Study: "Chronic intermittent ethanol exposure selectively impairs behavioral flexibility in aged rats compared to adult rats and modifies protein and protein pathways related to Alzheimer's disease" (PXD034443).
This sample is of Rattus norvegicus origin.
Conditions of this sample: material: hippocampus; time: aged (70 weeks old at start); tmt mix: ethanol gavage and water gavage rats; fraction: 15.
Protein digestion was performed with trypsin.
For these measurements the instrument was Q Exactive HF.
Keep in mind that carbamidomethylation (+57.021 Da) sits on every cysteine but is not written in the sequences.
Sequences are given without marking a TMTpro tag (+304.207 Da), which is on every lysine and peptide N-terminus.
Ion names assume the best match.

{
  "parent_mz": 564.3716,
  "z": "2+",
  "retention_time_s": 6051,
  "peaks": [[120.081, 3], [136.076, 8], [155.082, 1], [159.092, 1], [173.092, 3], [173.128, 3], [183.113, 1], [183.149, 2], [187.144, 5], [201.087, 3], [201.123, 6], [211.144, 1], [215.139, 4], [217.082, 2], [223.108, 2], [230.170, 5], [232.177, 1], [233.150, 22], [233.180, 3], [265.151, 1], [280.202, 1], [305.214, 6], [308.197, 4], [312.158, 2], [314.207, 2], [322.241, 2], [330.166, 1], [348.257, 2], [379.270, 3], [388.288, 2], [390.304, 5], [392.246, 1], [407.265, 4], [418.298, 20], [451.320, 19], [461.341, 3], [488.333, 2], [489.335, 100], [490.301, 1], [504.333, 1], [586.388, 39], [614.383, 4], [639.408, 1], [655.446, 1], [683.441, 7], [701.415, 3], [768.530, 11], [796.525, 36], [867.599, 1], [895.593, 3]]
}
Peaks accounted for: y2 +TL 233.150 | y6 639.408 | b1 +L 418.298 | b2 +A 489.335 | b3 +P 586.388 | b4 +P 683.441 | b5 +L 796.525 | b6 +V 895.593 | y2-H2O 215.139 | y3-H2O 314.207 | a1 390.304 | a2 461.341 | a4 655.446 | a5 768.530 | a6 867.599 | int VT-CO 173.128 | int VT-H2O 183.113 | int PL-CO 183.149 | int VT 201.123 | int PL 211.144 | int PPL 308.197 | int PPLV 407.265 | tag ion 305.214
Proposed sequence: LAPPLVTL
Confidence: 0.98
Mass error: +0.0 ppm | Bond coverage: 6 of 7 | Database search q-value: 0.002 | Measured neutral mass: 1126.729 Da | Specificity: one end was not made by the enzyme